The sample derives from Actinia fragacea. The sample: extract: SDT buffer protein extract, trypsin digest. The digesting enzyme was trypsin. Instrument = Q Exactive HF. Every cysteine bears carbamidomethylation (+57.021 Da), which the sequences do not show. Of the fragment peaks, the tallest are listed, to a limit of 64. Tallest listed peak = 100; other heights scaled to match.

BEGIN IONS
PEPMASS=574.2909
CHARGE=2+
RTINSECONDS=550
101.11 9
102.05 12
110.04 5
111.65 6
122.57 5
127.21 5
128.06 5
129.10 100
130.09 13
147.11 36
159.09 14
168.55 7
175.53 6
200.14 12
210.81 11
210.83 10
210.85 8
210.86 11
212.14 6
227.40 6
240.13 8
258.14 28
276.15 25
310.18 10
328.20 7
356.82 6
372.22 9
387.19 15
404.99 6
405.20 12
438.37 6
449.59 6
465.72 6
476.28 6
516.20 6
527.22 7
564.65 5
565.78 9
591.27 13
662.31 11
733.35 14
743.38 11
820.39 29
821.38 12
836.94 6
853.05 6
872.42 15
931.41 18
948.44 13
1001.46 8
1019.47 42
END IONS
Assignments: [(147.11, "y1"), (276.15, "y2"), (405.20, "y3"), (591.27, "y4"), (662.31, "y5"), (733.35, "y6"), (820.39, "y7"), (948.44, "y8"), (1019.47, "y9"), (200.14, "b2"), (328.20, "b3"), (743.38, "b7"), (872.42, "b8"), (1001.46, "b9"), (129.10, "y1-H2O"), (130.09, "y1-NH3"), (258.14, "y2-H2O"), (387.19, "y3-H2O"), (931.41, "y8-NH3"), (465.72, "y8-H2O 2+"), (310.18, "b3-H2O"), (101.11, "a1"), (565.78, "p-NH3 2+"), (516.20, "int AWEE"), (102.05, "Imm-E"), (159.09, "Imm-W")]
Peptide candidates: {"KAQSAAWEEK": "99%"}
Theoretical neutral mass: 1146.5669 Da; Precursor error: +0.3 ppm; Explained intensity: 74%; Bonds covered: 9 of 9; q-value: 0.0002; From protein: RNA-binding protein 25-like isoform X1 (LOC116309075, A0A6P8J6Q8); Protein positions: 324-333; Residues whose order the peaks leave open: none